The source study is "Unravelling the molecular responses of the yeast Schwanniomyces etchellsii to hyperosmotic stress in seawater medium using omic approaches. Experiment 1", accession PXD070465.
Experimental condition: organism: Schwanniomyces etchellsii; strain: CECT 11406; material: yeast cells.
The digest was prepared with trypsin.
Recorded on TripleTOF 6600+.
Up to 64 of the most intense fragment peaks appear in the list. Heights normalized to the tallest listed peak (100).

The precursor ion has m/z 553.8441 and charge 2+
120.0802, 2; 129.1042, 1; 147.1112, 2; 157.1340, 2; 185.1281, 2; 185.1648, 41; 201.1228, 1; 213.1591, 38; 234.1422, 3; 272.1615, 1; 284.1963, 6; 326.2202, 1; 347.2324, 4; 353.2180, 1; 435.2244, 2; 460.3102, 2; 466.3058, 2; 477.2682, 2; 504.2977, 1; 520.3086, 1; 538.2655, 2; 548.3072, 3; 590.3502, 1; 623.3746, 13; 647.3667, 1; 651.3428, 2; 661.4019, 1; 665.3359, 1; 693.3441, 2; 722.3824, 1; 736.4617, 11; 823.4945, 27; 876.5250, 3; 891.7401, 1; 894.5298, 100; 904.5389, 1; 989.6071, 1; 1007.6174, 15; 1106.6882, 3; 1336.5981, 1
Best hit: VLASLYILSK
Match probability: 99%
Precursor error: -0.9 ppm | Matched intensity: 91% | Cleavages seen: 9 of 9 | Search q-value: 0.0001 | Precursor neutral mass: 1105.674 Da | Order not shown by the fragments: none
What each peak is:
m/z 894.5298: y8
m/z 185.1648: a2
m/z 213.1591: b2
m/z 823.4945: y7
m/z 1007.6174: y9
m/z 623.3746: y5
m/z 736.4617: y6
m/z 284.1963: b3
m/z 347.2324: y3
m/z 234.1422: y2
m/z 876.5250: y8-H2O
m/z 466.3058: b5-H2O
m/z 460.3102: y4
m/z 185.1281: int(LA)
m/z 435.2244: int(ASLY)
m/z 477.2682: int(SLYI)
m/z 147.1112: y1
m/z 157.1340: int(LA-CO)
m/z 272.1615: int(LAS)
m/z 353.2180: b4-H2O
m/z 201.1228: int(SL)
m/z 989.6071: y9-H2O
m/z 647.3667: b6